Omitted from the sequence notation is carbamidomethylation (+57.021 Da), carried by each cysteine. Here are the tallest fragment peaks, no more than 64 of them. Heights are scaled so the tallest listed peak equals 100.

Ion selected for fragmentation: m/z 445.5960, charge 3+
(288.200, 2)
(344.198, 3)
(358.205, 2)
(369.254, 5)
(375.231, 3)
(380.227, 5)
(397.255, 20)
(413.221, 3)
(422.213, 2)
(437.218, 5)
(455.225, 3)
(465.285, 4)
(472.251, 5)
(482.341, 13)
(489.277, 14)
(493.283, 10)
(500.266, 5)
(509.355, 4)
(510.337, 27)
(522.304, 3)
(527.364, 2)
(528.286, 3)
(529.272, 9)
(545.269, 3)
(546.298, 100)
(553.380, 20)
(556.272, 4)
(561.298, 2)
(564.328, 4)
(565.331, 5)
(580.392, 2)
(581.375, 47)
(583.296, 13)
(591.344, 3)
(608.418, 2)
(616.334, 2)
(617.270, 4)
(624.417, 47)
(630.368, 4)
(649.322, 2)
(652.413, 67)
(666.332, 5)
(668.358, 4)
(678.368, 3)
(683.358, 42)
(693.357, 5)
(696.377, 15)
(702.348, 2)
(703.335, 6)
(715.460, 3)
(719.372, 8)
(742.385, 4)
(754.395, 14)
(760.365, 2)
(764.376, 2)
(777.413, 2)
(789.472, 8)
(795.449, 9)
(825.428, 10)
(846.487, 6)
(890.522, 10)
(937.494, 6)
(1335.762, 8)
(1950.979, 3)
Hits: {"[+27.9949]-RVLIAAHGNSLR": "85%"}
Theoretical neutral mass: 1333.7579 Da
Error: +6.2 ppm
Matched intensity: 72%
Neutral mass: 1333.766 Da
Order not shown by the fragments: R1-L3, L11-R12
Peak identities: [(288.200, "y(2)"), (375.231, "y(3)"), (489.277, "y(4)"), (546.298, "y(5)"), (683.358, "y(6)"), (754.395, "y(7)"), (825.428, "y(8)"), (413.221, "y(8) 2+"), (397.255, "b(3)"), (510.337, "b(4)"), (581.375, "b(5)"), (652.413, "b(6)"), (789.472, "b(7)"), (846.487, "b(8)"), (358.205, "y(3)-NH3"), (472.251, "y(4)-NH3"), (528.286, "y(5)-H2O"), (529.272, "y(5)-NH3"), (666.332, "y(6)-NH3"), (380.227, "b(3)-NH3"), (482.341, "a(4)"), (553.380, "a(5)"), (624.417, "a(6)")]

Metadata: The material is from Mus musculus. The proteins had been digested by trypsin. Mass spectrometer used: timsTOF Pro.